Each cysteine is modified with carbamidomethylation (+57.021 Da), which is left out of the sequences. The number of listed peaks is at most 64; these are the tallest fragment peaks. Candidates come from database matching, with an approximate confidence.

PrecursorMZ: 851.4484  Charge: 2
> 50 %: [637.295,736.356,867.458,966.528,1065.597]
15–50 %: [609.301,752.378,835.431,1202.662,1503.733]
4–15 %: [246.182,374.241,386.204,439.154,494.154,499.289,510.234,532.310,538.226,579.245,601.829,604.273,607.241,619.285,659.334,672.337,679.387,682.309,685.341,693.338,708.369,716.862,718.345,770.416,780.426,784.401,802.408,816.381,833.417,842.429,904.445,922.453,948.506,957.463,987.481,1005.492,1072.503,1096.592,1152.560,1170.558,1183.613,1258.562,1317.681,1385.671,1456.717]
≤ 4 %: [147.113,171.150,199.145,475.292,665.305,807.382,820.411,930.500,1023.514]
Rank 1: VVADDHVVSTFGTGAVK, firm
Modifications: none
Elemental formula: C75H120N20O25
Theoretical neutral mass: 1700.8733 Da
Precursor mass error: +5.2 ppm
Bonds covered: 15 of 16
Order taken from the database: none
Ions assigned:
| m/z | ion |
|---|---|
| 147.11 | y1 |
| 246.18 | y2 |
| 374.24 | y4 |
| 475.29 | y5 |
| 532.31 | y6 |
| 780.43 | y8 |
| 867.46 | y9 |
| 966.53 | y10 |
| 1065.60 | y11 |
| 1202.66 | y12 |
| 601.83 | y12++ |
| 1317.68 | y13 |
| 716.86 | y14++ |
| 752.38 | y15++ |
| 199.15 | b2 |
| 637.30 | b6 |
| 835.43 | b8 |
| 1023.51 | b10 |
| 1385.67 | b14 |
| 693.34 | b14++ |
| 1456.72 | b15 |
| 619.29 | b6-H2O |
| 171.15 | a2 |
| 609.30 | a6 |

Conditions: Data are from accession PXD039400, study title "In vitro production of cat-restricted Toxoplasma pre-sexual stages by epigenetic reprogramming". Species in the dataset: Homo sapiens and Toxoplasma gondii RH. Experimental condition: strain: RH AP2XII-1 mAID / AP2XI-2 mAID; material: infected human foreskin fibroblast cells; genotype: AP2XII-1 and AP2XI-2 conditional double knockdown (auxin-inducible degron); treatment: indole-3-acetic acid (AP2 depletion); time: 48 h; medium: DMEM with 10% fetal bovine serum. The proteins had been digested by trypsin. MS instrument: Q Exactive HF.